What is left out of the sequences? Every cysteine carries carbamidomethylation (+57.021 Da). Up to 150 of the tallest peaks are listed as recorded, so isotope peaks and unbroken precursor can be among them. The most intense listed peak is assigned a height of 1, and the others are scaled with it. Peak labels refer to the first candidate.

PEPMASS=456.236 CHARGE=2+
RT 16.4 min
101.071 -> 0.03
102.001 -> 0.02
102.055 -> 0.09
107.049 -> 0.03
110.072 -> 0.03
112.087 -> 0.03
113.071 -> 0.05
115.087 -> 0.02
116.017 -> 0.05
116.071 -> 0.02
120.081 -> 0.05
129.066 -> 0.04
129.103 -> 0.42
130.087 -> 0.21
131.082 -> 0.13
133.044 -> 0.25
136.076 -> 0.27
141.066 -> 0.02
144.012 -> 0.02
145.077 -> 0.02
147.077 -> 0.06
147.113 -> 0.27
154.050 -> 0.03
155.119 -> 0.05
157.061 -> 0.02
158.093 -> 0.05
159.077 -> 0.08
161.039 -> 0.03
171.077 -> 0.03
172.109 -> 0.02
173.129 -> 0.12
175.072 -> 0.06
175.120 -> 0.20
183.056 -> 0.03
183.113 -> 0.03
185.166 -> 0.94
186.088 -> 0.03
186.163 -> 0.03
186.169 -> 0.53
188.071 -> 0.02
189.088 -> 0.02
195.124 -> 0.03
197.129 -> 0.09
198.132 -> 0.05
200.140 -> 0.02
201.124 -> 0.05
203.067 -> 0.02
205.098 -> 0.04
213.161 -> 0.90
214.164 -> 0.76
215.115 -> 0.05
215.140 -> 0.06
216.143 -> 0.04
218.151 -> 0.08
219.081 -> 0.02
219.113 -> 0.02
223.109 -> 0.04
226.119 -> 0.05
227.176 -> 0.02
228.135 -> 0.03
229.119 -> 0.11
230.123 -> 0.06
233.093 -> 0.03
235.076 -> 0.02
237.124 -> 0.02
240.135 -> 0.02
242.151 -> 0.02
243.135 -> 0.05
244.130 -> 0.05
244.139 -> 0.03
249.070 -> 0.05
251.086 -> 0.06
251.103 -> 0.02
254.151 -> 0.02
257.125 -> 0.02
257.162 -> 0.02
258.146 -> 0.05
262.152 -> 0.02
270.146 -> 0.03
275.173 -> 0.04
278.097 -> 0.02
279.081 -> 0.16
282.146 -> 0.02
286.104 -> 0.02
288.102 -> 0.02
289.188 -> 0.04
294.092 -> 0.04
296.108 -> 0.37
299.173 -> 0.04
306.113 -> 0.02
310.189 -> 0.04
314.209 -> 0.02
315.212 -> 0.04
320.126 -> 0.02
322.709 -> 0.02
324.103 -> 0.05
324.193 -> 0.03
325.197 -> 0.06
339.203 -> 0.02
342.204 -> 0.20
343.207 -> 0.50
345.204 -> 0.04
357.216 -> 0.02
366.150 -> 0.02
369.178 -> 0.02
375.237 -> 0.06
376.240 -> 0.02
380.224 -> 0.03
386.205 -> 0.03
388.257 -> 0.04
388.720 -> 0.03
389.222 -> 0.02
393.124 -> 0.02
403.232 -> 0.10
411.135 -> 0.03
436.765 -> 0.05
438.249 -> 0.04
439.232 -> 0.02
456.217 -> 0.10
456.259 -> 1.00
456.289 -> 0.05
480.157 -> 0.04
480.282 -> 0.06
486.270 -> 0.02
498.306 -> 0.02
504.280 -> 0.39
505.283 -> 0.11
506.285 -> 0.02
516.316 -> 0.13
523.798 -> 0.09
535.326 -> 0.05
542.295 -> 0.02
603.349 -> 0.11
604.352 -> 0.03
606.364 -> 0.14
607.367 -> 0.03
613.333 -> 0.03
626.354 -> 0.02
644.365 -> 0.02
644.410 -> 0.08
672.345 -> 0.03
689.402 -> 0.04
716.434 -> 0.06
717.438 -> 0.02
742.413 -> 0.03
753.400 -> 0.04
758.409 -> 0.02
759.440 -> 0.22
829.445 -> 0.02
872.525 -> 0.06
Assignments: {"101.071": "immonium Q", "120.081": "immonium F", "129.103": "y1-H2O", "130.087": "y1-NH3", "131.082": "a2", "141.066": "b2-H2O", "147.113": "y1", "159.077": "b2", "257.162": "y2-H2O", "258.146": "y2-NH3", "275.173": "y2", "288.102": "b3-H2O", "306.113": "b3", "388.257": "y3", "535.326": "y4", "606.364": "y5", "607.367": "y5+i", "689.402": "y6-CH4SO", "753.400": "y6"}
Putative peptide: ASM(ox)AFLQK (0.90)
Chemical formula: C40H66N10O12S | Calculated monoisotopic mass: 910.4582 Da | Share of listed intensity explained: 13% | Backbone bonds with an ion: 6 of 7 | Source protein: Platelet-activating factor acetylhydrolase (Pla2g7, Q60963)

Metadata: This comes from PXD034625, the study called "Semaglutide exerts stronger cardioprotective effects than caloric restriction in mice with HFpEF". The sample is from Mus musculus. Conditions of this sample: material: blood plasma. Proteolysis: trypsin. The technique used to fragment the peptides was HCD.